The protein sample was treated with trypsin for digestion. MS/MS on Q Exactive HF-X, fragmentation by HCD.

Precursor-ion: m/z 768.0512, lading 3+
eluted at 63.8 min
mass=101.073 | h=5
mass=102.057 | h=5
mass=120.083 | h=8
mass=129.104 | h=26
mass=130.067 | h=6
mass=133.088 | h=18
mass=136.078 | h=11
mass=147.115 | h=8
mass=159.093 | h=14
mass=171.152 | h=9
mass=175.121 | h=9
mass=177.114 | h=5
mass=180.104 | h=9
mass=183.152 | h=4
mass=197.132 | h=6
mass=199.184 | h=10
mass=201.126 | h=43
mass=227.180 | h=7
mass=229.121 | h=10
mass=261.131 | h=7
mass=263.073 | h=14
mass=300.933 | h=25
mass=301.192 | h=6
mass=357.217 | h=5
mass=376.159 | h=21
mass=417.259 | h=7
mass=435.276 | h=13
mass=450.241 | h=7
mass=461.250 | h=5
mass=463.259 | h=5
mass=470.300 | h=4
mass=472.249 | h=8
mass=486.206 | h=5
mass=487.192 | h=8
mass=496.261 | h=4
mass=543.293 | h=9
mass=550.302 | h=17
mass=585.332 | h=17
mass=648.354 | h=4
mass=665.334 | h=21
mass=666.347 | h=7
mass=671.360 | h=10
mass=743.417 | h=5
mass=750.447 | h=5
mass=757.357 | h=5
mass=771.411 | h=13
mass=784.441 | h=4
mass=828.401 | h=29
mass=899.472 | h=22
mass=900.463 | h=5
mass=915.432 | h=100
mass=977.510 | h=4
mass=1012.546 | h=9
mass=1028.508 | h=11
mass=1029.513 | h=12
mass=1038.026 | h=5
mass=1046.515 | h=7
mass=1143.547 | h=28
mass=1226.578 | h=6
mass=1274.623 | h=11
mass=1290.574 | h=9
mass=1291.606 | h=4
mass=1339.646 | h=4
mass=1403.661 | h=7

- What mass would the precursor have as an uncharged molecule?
  The calculation (m/z − 1.00728) × 3 returns 2301.132 Da.

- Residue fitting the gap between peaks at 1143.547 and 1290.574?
  Between the peaks lies a gap of 147.027, matching methionine (M) with oxidation, for which the residue mass is 147.035.

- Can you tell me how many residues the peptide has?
  Number of residues: 18.

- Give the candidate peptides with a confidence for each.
  DIKDLWQLM(+15.99)DISYDDFIR (prob. 99%)

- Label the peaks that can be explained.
  y1 (175.121), y3 (435.276), y4 (550.302), y5 (665.334), y6 (828.401), y7 (915.432), y8 (1028.508), y9 (1143.547), y10 (1290.574), y11 (1403.661), b2 (229.121), b3 (357.217), b4 (472.249), b5 (585.332), b6 (771.411), b7 (899.472), b7(2+) (450.241), b8 (1012.546), b10 (1274.623), y10-CH4SO (1226.578), y12-H2O(2+) (757.357), a2 (201.126), a6 (743.417), internal LM(+15.99) (261.131), internal M(+15.99)D (263.073), internal LM(+15.99)D (376.159), internal IKDL (470.300), imm. Q (101.073), imm. F (120.083), imm. Y (136.078), imm. W (159.093), y8 isotope (1029.513)

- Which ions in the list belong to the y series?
  y1, y3, y4, y5, y6, y7, y8, y9, y10 and y11.

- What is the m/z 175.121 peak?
  m/z 175.121 is assigned as y1, that is, the last residue (R), charge 1+.

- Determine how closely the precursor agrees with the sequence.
  The error is +14.3 ppm relative to the theoretical m/z of 768.0402.

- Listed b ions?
  b2, b3, b4, b5, b6, b7, b8 and b10.